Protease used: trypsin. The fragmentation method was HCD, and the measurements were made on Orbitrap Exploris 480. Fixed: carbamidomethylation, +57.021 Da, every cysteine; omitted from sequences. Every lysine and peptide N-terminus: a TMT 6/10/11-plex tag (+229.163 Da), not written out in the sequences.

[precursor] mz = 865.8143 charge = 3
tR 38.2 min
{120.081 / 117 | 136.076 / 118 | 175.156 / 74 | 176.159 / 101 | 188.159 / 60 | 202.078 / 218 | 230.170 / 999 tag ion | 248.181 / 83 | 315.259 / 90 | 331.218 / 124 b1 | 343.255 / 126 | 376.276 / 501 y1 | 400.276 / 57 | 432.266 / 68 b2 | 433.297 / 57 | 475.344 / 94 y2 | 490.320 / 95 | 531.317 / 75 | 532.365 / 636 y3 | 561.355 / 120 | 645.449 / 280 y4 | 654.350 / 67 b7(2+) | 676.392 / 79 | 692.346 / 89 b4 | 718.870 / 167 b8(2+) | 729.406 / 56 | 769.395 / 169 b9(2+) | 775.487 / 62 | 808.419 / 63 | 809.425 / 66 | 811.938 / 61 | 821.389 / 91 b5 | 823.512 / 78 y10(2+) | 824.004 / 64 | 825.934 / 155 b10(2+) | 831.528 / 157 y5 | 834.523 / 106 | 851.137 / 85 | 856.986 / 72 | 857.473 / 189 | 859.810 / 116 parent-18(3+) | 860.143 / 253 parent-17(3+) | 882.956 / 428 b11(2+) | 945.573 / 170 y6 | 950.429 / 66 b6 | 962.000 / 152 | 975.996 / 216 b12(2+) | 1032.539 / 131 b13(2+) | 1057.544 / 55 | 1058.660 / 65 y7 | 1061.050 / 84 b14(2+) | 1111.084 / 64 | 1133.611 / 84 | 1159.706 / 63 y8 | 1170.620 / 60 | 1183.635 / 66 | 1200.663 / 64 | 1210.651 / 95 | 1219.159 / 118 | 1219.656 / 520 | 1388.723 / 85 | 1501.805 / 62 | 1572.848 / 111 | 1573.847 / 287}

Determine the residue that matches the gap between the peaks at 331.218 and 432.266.
The spacing of 101.048 matches threonine (T), whose residue mass is 101.048.

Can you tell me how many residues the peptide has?
Length: 16 residues.

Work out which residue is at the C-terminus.
Lysine, K.

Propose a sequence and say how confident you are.
TTMEEEKETLNWIGVK
Probability: 0.99
Runners-up: none close

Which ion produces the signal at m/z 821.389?
m/z 821.389 is b5: the first 5 residues (TTMEE), charge 1+.

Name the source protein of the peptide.
Membrane protein insertase YidC (yidC, A0A0N0IX34, Chryseobacterium indologenes), residues 232 to 247.

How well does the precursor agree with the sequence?
The error is -0.9 ppm, given a calculated m/z of 865.8151.